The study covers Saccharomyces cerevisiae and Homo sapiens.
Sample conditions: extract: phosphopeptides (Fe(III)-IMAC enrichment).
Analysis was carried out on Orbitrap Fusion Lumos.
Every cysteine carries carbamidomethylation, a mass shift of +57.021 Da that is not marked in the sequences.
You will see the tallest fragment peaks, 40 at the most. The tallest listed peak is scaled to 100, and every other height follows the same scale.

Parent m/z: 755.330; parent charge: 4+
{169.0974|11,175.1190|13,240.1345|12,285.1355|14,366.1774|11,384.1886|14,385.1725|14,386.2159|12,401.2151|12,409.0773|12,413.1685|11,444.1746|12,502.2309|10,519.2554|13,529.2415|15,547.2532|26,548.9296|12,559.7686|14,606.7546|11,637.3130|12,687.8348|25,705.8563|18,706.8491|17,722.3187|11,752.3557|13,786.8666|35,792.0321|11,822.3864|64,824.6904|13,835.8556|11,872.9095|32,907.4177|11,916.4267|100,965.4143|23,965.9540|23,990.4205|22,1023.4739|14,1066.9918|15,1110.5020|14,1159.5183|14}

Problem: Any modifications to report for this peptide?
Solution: Yes: phosphorylation on S16.

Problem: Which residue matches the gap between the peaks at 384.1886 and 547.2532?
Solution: Taking the difference yields 163.0646, in agreement with tyrosine (Y), residue mass 163.0633.

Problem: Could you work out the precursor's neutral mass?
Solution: 3017.291 Da [(m/z − 1.00728) × 4].

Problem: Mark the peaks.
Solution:
m/z 916.4267: y16-H3PO4^2
m/z 822.3864: y14-H3PO4^2
m/z 786.8666: y13-H3PO4^2
m/z 872.9095: y15-H3PO4^2
m/z 547.2532: b6
m/z 687.8348: y11^2
m/z 965.9540: y17-H3PO4^2
m/z 965.4143: y16^2
m/z 990.4205: b11
m/z 529.2415: b6-H2O
m/z 1066.9918: y19-H3PO4^2
m/z 384.1886: b5
m/z 1110.5020: y20-H3PO4^2
m/z 1023.4739: y18-H3PO4^2
m/z 752.3557: y12^2
m/z 519.2554: a6
m/z 175.1190: y1
m/z 824.6904: y22^3
m/z 386.2159: y3
m/z 637.3130: y10^2
m/z 835.8556: y13^2
m/z 169.0974: PA internal
m/z 366.1774: b5-H2O

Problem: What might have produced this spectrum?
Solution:
#1 TGGPAYGPSSDVSTAS[Phospho]ETESEKREEPNR	secure